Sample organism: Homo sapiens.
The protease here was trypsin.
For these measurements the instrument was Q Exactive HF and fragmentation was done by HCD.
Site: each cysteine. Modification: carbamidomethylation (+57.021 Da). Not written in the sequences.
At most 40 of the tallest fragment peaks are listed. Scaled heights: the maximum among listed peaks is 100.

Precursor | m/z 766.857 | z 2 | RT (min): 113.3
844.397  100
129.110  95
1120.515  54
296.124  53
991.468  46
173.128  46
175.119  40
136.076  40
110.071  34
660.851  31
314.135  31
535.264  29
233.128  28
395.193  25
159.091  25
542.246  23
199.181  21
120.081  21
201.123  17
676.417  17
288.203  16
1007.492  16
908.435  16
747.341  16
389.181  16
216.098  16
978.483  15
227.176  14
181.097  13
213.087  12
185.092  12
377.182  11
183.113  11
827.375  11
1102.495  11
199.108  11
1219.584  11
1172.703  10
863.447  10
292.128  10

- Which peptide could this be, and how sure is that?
  DPTVEFPPDLCSR, probability 99%

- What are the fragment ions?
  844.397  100 y(7)
129.110  95 ?
1120.515  54 y(9)
296.124  53 b(3)-H2O
991.468  46 y(8)
173.128  46 internal TV-CO
175.119  40 y(1)
136.076  40 ?
110.071  34 ?
660.851  31 ?
314.135  31 b(3)
535.264  29 y(4)
233.128  28 ?
395.193  25 b(4)-H2O
159.091  25 ?
542.246  23 b(5)
199.181  21 ?
120.081  21 Imm-F
201.123  17 internal TV
676.417  17 ?
288.203  16 ?
1007.492  16 ?
908.435  16 ?
747.341  16 y(6)
389.181  16 ?
216.098  16 ?
978.483  15 ?
227.176  14 ?
181.097  13 internal PT-H2O
213.087  12 b(2)
185.092  12 a(2)
377.182  11 ?
183.113  11 internal TV-H2O
827.375  11 y(7)-NH3
1102.495  11 y(9)-H2O
199.108  11 internal PT
1219.584  11 y(10)
1172.703  10 ?
863.447  10 ?
292.128  10 ?

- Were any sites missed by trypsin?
  The peptide contains none.

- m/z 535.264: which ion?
  Peak at m/z 535.264, assigned y(4): the last 4 residues (LCSR), charge 1+.

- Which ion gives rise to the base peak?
  The peak at m/z 844.397 is the ion y(7), which here means the last 7 residues (PPDLCSR), charge 1+.

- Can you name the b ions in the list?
  b2, b3 and b5.